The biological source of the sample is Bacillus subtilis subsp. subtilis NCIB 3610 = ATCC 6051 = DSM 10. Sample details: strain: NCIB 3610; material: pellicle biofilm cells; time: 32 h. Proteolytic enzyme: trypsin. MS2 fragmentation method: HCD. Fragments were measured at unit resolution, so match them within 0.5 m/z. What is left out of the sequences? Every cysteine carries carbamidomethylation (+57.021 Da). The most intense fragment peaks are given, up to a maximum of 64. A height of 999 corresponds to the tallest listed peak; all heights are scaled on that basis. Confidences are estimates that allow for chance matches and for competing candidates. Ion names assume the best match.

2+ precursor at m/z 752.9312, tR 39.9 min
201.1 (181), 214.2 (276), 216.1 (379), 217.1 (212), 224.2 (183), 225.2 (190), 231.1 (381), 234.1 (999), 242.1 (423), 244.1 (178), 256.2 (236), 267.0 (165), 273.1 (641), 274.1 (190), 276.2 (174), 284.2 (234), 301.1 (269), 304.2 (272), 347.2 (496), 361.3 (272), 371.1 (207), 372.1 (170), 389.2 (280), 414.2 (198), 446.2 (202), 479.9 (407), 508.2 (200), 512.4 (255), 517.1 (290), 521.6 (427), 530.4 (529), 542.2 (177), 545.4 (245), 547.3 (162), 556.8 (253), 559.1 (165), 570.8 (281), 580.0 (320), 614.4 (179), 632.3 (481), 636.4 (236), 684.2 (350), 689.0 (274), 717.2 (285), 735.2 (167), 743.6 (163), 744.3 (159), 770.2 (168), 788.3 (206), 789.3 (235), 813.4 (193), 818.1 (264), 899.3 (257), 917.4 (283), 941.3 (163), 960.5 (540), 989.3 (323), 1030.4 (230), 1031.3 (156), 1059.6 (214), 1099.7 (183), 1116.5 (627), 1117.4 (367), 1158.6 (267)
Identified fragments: 234.1 is y(2) +SK, 347.2 is y(3) +L, 547.3 is y(5) +TV, 684.2 is y(6) +H, 813.4 is y(7) +E, 960.5 is y(8) +F, 1059.6 is y(9) +V, 1116.5 is y(10) +G, 632.3 is y(11)++ +F, 689.0 is y(12)++ +I, 242.1 is b(2) +KI, 389.2 is b(3) +F, 545.4 is b(5) +GV, 479.9 is b(8)++ +FEH, 1158.6 is b(10) +TV, 580.0 is b(10)++, 216.1 is y(2)-H2O, 224.2 is b(2)-H2O, 225.2 is b(2)-NH3, 371.1 is b(3)-H2O, 214.2 is a(2), 361.3 is a(3), 446.2 is b(4) or y(4), 530.4 is y(9)++ or b(9)++, 1117.4 is y(10) M+1
Best candidate: KIFGVFEHTVLSK
Confidence: 99%
Not ruled out: none close
Mods: none
Backbone bonds with an ion: 10 of 12
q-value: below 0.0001
Neutral mass: 1503.848 Da
Order not fixed by the main ion series: T9-V10, S12-K13